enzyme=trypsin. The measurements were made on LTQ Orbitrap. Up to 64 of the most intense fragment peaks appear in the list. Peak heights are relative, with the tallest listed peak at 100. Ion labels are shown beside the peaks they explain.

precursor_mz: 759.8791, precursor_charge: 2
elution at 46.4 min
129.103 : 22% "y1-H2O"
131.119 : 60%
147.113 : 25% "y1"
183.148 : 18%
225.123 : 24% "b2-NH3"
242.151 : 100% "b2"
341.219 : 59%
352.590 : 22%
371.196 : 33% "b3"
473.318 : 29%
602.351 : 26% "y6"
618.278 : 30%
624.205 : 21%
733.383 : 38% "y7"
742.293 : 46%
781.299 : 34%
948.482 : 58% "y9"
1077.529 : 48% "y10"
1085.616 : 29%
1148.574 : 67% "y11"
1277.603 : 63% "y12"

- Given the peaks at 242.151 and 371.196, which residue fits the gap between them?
  The separation is 129.045, consistent with glutamate (E) at residue mass 129.043.

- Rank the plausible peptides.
  LQEAESQMEAALAK
Estimated confidence: 0.99
Could also be: none in contention

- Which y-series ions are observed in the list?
  y1, y6, y7, y9, y10, y11 and y12.

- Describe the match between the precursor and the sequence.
  theoretical_mz=759.8771; error=+2.7 ppm.